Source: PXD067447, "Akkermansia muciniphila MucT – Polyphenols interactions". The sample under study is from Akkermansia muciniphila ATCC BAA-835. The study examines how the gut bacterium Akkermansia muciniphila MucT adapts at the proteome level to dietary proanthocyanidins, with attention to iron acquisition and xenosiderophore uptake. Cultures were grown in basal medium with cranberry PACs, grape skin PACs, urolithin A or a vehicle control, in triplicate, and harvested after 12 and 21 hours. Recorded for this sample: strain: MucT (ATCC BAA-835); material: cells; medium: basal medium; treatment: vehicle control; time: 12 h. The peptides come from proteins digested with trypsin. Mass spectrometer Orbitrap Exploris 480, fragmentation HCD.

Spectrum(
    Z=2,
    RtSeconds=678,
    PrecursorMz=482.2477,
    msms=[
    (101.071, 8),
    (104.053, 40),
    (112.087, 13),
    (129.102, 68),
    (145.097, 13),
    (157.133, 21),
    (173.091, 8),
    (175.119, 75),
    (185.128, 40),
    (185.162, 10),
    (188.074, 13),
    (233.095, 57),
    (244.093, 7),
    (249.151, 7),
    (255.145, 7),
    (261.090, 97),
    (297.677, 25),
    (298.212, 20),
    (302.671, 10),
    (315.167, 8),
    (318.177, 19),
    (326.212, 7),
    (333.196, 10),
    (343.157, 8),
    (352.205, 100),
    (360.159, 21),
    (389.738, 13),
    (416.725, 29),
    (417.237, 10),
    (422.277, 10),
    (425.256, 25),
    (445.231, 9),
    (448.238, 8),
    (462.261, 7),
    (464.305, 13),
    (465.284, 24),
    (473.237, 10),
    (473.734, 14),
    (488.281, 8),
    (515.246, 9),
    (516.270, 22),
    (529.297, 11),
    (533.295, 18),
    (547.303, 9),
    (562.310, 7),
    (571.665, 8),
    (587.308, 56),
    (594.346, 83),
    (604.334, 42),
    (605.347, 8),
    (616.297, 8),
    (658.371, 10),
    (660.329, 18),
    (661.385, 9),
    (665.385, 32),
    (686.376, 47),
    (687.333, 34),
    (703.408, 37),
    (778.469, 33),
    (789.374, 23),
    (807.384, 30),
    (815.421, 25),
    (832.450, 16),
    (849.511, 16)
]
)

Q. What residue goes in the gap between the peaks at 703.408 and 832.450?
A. Subtraction gives 129.042, which matches the residue mass of glutamate (E) (129.043).

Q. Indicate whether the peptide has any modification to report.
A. None to report.

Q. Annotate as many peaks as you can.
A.
- imm M, 104.053
- imm R-NH3, 112.087
- y1, 175.119
- a2, 233.095
- b2, 261.090
- y5 2+, 302.671
- y6 2+, 352.205
- b3, 360.159
- y7 2+, 416.725
- y3-NH3, 445.231
- y3, 462.261
- precursor-H2O 2+, 473.237
- precursor-NH3 2+, 473.734
- y4-NH3, 516.270
- y4, 533.295
- y5-NH3, 587.308
- y5, 604.334
- y6-NH3, 686.376
- y6, 703.408
- b7, 789.374
- y7-NH3, 815.421
- y7, 832.450

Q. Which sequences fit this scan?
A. {"MEVAAMRR": "99%"}
Probably mixed in: TADKAEAVGDAVKNG, 3+, precursor 482.58. Ions: b2 173.091, y3 318.177, y5 488.281, b6 616.297, y7 660.329, b7 687.333